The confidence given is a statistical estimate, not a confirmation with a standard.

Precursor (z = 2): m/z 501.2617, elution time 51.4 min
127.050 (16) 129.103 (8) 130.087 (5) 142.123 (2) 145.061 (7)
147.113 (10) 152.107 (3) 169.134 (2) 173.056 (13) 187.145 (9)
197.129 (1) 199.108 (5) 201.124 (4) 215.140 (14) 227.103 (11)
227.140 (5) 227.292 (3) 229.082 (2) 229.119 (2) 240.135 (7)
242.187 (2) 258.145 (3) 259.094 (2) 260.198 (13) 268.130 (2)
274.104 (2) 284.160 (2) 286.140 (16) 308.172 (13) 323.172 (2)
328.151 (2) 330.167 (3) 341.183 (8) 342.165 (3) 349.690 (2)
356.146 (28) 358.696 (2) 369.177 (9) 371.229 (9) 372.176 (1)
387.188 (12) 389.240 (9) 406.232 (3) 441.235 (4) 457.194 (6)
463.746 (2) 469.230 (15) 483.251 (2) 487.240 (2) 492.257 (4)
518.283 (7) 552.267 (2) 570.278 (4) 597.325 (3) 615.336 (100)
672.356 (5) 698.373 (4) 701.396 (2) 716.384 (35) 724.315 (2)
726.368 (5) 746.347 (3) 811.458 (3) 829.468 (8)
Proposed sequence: GDLTPEELK (confidence 0.99)
Modified residues: none; Formula: C43H72N10O17; Error: +1.2 ppm; Explained intensity: 84%; Backbone bonds with an ion: 7 of 8; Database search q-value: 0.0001; Precursor neutral mass: 1000.509 Da
Peak annotations: y1-H2O 129.103; y1-NH3 130.087; a2 145.061; y1 147.113; b2 173.056; int. LT-CO 187.145; int. LT-H2O 197.129; int. TP 199.108; int. DL-CO 201.124; int. LT 215.140; int. PE 227.103; int. DL 229.119; y2-H2O 242.187; a3 258.145; int. EE 259.094; y2 260.198; b3-H2O 268.130; b3 286.140; y5^2 308.172; int. TPE 328.151; int. DLT 330.167; y6-H2O^2 349.690; int. PEE 356.146; y6^2 358.696; b4-H2O 369.177; y3-H2O 371.229; int. EEL 372.176; b4 387.188; y3 389.240; y7-H2O^2 406.232; int. LTPE 441.235; int. TPEE 457.194; y8-H2O^2 463.746; int. PEEL 469.230; precursor-H2O^2 492.257; y4 518.283; y5-H2O 597.325; y5 615.336; y6-H2O 698.373; y6 716.384; b7-H2O 724.315; y7-H2O 811.458; y7 829.468

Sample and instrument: The sample is from Arabidopsis thaliana. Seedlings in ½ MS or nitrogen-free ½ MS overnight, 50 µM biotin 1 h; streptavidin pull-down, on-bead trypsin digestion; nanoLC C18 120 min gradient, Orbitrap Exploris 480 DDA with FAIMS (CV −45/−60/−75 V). Recorded for this sample: strain: Col-0; material: seedlings, 7-day-old; extract: streptavidin pull-down of biotinylated proteins, on-bead trypsin digest. Protease: trypsin. Setup: Orbitrap Exploris 480, HCD.